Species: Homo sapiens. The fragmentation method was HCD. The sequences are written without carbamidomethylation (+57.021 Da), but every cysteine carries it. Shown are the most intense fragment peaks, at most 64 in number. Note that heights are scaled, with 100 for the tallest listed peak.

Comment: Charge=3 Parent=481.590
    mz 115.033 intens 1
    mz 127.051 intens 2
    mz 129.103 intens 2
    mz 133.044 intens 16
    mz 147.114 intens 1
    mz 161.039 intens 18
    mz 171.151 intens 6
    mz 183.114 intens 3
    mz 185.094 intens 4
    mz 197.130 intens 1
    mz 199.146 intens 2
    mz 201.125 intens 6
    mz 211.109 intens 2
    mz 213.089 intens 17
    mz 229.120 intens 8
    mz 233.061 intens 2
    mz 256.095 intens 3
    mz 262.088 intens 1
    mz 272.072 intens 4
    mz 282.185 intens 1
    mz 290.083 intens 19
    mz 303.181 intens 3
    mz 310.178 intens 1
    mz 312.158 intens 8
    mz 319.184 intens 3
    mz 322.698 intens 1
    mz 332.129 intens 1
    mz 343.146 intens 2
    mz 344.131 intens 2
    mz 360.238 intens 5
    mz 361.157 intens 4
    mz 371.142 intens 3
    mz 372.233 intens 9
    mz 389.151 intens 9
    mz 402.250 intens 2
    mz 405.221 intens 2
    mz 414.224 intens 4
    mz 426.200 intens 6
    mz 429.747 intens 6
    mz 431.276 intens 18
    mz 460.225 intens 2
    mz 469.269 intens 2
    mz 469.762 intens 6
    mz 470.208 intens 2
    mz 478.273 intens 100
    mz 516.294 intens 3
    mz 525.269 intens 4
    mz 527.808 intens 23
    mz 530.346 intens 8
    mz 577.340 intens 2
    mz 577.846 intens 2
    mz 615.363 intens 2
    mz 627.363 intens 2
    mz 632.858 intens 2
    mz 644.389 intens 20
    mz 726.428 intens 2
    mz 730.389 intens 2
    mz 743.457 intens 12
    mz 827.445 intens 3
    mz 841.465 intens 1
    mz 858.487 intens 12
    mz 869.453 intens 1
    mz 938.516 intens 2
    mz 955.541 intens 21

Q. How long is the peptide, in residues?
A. 13 amino acid residues.

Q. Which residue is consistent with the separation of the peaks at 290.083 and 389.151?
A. Between the peaks lies a gap of 99.068, matching valine (V), for which the residue mass is 99.068.

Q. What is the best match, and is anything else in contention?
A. CEVVPDVNVAGRK [secure]

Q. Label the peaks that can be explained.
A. 129.103 is y1-H2O, 133.044 is a1, 147.114 is y1, 171.151 is int(VV-CO), 185.094 is int(PD-CO), 197.130 is int(VP), 199.146 is int(VV), 201.125 is int(EV-CO), 211.109 is int(EV-H2O), 213.089 is int(PD), 229.120 is int(EV), 262.088 is a2, 272.072 is b2-H2O, 290.083 is b2, 312.158 is int(VPD), 322.698 is y6++, 360.238 is y3, 361.157 is a3, 371.142 is b3-H2O, 372.233 is y7++, 389.151 is b3, 426.200 is int(PDVN), 429.747 is y8++, 431.276 is y4, 469.269 is y9-H2O++, 469.762 is y9-NH3++, 470.208 is b4-H2O, 478.273 is y9++, 525.269 is int(PDVNV), 527.808 is y10++, 530.346 is y5, 577.340 is y11++, 577.846 is y11++ M+1, 627.363 is y6-NH3, 632.858 is y12-H2O++, 644.389 is y6, 726.428 is y7-NH3, 743.457 is y7, 841.465 is y8-NH3, 858.487 is y8, 938.516 is y9-NH3, 955.541 is y9

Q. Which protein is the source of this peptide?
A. Fermitin family homolog 1 (FERMT1, Q9BQL6), residues 423 to 435.